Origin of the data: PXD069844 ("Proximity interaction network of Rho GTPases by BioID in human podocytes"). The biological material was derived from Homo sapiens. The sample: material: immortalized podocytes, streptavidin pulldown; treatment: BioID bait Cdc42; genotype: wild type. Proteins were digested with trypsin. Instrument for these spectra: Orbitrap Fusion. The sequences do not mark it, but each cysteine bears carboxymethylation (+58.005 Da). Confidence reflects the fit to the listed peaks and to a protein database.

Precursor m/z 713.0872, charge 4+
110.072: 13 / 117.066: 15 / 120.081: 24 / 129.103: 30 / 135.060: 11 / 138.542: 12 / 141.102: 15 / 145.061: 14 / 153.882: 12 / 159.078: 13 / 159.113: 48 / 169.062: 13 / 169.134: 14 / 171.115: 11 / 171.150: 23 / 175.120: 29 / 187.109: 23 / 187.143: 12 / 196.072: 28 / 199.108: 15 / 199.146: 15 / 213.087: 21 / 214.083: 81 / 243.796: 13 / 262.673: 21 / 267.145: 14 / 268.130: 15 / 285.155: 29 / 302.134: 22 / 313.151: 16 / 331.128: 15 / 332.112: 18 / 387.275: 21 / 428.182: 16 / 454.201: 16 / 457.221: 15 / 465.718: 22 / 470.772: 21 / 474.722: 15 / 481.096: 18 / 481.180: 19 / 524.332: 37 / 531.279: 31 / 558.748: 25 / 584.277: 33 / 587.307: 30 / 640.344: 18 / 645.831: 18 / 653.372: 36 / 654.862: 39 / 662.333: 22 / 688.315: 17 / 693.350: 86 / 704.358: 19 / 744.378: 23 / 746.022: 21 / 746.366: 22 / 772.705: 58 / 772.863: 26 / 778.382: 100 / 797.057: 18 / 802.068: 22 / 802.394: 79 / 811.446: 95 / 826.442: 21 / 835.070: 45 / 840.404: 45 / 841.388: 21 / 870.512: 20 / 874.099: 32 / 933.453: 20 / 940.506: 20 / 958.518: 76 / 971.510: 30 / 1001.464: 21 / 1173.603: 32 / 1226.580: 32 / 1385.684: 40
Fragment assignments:
imm. H: 110.072
a2: 117.066
imm. F: 120.081
b2: 145.061
int. GT: 159.078
int. SV-28: 159.113
int. TP-28: 171.115
y1: 175.120
int. SV: 187.109
int. TP: 199.108
int. PD: 213.087
b3-18: 214.083
y4^2: 262.673
int. SVD: 302.134
b4-18: 313.151
int. DSQ: 331.128
y3: 387.275
b5-18: 428.182
y4: 524.332
y10^2: 587.307
y5: 653.372
y12^2: 693.350
y19^3: 746.022
b15-17^2: 772.863
y20^3: 778.382
y21^3: 802.068
y7: 811.446
y22^3: 840.404
y8-18: 940.506
y8: 958.518
y10: 1173.603
y12: 1385.684
Hits: {"GSSVDAPPRPCHTTPDSQFGTEHVLR": 0.99}
Chemical formula: C120H185N37O42S; Theoretical neutral mass: 2848.3199 Da; Mass error: -0.1 ppm; Matched intensity: 50%; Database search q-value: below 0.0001; Observed mass: 2848.320 Da; Stretches of unproven order: G1-S2, S3-V4, P8-T14, P15-D16, S17-Q18, G20-T21, V24-L25